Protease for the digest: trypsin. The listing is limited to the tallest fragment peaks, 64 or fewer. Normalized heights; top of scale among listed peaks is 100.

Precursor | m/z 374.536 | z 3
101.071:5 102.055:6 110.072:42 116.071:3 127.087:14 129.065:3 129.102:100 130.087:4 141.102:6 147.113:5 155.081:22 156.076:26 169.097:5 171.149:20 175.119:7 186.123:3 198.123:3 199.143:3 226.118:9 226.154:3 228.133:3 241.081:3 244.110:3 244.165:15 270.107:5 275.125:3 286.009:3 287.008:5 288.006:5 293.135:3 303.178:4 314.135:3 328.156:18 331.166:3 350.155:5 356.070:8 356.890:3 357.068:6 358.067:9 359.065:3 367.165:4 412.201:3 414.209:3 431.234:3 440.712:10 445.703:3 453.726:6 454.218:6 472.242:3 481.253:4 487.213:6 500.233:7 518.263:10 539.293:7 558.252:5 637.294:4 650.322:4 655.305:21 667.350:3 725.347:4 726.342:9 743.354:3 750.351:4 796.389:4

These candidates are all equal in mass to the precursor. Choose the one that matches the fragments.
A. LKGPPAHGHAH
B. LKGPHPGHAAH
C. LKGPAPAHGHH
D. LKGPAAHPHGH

The answer is C, LKGPAPAHGHH. Looking at matched b and y ions, we get 5 for A, 4 for B, 11 for C and 7 for D.

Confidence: firm
What each peak is: 110.072 = imm H, 141.102 = b3-H2O++, 156.076 = y1, 226.118 = internal GPA, 244.110 = y4++, 275.125 = y2-H2O, 293.135 = y2, 328.156 = y6++, 350.155 = y3, 412.201 = y8++, 440.712 = y9++, 487.213 = y4, 500.233 = internal PAHGH, 558.252 = y5, 655.305 = y6, 726.342 = y7